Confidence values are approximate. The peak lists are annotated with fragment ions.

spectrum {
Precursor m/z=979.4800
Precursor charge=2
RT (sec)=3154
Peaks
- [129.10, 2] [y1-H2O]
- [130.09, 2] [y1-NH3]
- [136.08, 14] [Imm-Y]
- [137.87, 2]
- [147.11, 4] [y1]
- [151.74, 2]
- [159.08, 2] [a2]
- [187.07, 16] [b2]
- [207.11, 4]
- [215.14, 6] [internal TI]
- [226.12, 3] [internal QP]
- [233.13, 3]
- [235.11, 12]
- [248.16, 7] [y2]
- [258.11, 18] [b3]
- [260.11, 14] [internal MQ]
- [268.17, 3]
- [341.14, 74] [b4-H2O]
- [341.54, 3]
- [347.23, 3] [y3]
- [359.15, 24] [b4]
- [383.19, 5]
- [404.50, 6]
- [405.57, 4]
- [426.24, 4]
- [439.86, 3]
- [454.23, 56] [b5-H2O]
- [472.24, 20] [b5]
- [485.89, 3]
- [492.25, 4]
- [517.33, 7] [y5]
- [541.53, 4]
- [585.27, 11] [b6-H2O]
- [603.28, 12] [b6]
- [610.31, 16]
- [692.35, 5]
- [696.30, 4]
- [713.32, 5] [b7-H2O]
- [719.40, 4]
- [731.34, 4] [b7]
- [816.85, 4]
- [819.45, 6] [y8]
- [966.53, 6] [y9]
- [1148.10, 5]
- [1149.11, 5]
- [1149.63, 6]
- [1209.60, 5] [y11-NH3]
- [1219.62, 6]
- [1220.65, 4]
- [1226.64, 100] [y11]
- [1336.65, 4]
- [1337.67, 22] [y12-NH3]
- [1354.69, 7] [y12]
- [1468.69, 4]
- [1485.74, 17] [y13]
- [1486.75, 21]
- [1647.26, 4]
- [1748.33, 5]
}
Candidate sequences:
- DAATIMQPYFTSNGLVTK isolated at M+1, good
Explained intensity: 75% | Precursor neutral mass: 1956.945 Da (M+1 peak) | Order taken from the database: D1-A2, P8-Y9, T11-N13, G14-L15

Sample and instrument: In terms of species, the sample is from Homo sapiens. Digestion of the proteins employed trypsin. Fragmentation was carried out by HCD.